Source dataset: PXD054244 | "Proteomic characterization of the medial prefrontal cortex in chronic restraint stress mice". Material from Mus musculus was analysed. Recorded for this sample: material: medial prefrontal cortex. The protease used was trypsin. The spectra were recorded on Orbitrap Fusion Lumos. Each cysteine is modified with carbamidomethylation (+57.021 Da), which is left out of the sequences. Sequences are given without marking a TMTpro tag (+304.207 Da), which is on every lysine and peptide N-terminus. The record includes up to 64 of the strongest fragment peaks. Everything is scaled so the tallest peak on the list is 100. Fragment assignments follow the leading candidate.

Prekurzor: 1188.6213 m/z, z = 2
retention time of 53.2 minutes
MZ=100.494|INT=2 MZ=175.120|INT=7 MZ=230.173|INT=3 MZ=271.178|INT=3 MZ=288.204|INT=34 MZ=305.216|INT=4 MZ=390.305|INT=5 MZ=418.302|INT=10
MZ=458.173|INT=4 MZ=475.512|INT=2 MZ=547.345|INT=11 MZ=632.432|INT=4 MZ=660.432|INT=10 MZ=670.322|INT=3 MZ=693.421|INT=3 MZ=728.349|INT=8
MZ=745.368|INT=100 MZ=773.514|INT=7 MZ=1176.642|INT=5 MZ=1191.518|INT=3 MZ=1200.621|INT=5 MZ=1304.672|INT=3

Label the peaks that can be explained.
175.12 → y1
271.18 → y2-NH3
288.20 → y2
305.22 → tag ion
390.31 → a1
418.30 → b1
458.17 → int DPNM
547.35 → b2
632.43 → a3
660.43 → b3
728.35 → y6-NH3
745.37 → y6
773.51 → b4
1176.64 → b7
1200.62 → y10
1304.67 → b8

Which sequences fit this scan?
IELLCQDQVLDPNMDLR - 0.99